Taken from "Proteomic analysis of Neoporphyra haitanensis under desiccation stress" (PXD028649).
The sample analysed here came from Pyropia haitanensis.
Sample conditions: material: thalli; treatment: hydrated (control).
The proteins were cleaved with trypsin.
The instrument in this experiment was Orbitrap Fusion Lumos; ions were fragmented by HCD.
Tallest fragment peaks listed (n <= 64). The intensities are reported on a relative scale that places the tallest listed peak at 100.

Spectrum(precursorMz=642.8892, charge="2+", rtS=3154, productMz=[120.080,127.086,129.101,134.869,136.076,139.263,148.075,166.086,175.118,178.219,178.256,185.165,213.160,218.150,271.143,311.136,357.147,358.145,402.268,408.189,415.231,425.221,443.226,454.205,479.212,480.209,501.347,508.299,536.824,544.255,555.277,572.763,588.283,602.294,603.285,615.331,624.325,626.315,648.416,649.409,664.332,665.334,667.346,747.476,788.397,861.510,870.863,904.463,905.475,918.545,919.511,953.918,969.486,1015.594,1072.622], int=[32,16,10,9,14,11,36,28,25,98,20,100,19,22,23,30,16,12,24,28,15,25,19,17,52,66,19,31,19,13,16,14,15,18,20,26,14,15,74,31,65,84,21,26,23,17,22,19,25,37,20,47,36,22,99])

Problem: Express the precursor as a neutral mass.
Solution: Taking the proton mass 1.00728 off the m/z and then multiplying by 2 gives 1283.764 Da.

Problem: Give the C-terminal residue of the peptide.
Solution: Lysine, K.

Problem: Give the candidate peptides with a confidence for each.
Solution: IVGPGNVFVALAK, probability 0.99

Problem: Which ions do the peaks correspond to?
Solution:
218.150  y2
402.268  y4
501.347  y5
648.416  y6
747.476  y7
861.510  y8
918.545  y9
1015.594  y10
508.299  y10++
1072.622  y11
213.160  b2
129.101  y1-H2O
185.165  a2
120.080  imm F

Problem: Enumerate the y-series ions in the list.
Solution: y2, y4, y5, y6, y7, y8, y9, y10 and y11.

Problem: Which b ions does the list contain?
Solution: b2.